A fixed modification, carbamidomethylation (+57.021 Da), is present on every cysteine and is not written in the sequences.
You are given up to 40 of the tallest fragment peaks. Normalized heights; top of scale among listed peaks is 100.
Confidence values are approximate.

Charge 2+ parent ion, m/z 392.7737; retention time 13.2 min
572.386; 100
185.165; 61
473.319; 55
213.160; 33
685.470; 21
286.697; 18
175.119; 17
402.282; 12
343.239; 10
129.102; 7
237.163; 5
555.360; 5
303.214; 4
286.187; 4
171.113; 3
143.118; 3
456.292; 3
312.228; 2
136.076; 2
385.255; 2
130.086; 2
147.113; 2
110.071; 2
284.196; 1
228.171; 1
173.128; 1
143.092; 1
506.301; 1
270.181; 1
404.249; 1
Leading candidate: VLVAVKR [firm]
Modifications: none; Intensity explained: 95%; Bond coverage: 6 of 6; Protein match: Electron transfer flavoprotein subunit beta (ETFB, P38117); Position in protein: 6-12; Order taken from the database: none
Interpreted peaks:
175.12: y(1) +R
303.21: y(2) +K
402.28: y(3) +V
473.32: y(4) +A
237.16: y(4) 2+
572.39: y(5) +V
286.70: y(5) 2+
685.47: y(6) +L
343.24: y(6) 2+
213.16: b(2) +VL
312.23: b(3) +V
286.19: y(2)-NH3
385.26: y(3)-NH3
456.29: y(4)-NH3
555.36: y(5)-NH3
185.17: a(2)
143.12: int(VA-CO)
171.11: int(VA)
228.17: int(VK)
270.18: int(VAV)
284.20: int(LVA)

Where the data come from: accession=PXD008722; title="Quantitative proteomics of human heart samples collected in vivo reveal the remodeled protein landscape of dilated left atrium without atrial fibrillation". Species: Homo sapiens. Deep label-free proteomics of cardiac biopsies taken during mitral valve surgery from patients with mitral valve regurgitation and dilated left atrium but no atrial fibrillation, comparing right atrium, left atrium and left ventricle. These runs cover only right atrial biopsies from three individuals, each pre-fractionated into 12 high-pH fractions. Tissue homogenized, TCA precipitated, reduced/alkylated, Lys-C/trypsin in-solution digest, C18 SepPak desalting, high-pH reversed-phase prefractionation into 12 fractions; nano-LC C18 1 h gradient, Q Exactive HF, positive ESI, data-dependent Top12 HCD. Digestion: trypsin. Ion dissociation was performed by HCD.